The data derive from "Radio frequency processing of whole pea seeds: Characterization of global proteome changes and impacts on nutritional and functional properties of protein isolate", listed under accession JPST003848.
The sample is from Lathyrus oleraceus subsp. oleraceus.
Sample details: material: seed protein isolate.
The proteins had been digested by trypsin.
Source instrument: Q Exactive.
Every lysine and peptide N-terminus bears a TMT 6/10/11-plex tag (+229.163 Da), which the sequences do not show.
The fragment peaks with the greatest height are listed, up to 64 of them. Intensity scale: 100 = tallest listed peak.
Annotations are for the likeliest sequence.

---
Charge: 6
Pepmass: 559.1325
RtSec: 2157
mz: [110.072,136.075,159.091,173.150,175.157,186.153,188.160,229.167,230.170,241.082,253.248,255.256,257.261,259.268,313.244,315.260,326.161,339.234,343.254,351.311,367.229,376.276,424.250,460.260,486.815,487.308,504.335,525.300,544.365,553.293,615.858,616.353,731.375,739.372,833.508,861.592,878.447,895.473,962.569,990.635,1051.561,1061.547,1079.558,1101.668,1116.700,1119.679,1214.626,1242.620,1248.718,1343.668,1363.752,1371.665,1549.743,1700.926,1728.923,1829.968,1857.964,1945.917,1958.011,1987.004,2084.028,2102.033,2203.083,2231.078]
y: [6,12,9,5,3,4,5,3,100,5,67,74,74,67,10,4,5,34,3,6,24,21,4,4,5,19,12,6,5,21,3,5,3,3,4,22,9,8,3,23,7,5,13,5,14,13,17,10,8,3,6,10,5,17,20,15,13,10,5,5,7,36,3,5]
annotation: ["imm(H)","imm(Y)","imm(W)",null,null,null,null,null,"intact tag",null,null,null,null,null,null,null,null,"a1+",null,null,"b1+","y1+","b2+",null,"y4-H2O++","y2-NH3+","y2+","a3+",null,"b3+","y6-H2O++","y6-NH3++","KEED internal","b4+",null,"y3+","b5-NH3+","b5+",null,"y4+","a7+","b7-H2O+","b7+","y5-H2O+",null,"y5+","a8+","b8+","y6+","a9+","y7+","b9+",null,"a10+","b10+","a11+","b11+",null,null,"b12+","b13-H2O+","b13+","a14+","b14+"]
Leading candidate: HGEWRPSYEKEEDEEEKQK
Confidence: secure
Monoisotopic mass: 3348.7398 Da; Mass error: +3.4 ppm; Matched intensity: 60%; Order taken from the database: P6-S7